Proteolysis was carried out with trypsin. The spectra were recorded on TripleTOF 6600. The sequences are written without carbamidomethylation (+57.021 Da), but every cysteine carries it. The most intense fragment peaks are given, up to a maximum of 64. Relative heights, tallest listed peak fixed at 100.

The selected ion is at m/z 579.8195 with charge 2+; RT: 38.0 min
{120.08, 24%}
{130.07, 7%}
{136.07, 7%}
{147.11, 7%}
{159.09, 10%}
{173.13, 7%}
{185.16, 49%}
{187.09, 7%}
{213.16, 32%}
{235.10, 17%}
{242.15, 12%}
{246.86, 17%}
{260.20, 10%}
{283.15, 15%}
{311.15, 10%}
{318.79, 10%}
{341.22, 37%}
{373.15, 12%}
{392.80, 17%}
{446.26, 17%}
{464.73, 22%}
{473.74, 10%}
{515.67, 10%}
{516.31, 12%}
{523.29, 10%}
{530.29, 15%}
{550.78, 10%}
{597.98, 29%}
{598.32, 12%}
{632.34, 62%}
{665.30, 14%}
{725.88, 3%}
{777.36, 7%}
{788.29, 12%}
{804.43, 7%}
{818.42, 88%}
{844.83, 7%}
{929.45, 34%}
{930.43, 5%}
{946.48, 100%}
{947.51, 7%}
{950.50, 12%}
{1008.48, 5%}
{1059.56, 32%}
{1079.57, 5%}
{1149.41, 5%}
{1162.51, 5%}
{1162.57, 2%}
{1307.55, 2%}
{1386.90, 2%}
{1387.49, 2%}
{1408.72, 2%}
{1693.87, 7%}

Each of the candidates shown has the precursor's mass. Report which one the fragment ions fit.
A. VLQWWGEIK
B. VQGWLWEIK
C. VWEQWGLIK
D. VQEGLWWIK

Candidate A. b and y ions matched to peaks: 11 for A, 4 for B, 4 for C and 4 for D.

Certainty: 99%
What each peak is: {"147.11": "y1", "159.09": "Imm-W", "185.16": "a2", "213.16": "b2", "260.20": "y2", "341.22": "b3", "373.15": "int WGE", "446.26": "y4", "464.73": "y7-H2O^2", "473.74": "y7^2", "530.29": "y8^2", "632.34": "y5", "818.42": "y6", "929.45": "y7-NH3", "946.48": "y7", "1059.56": "y8"}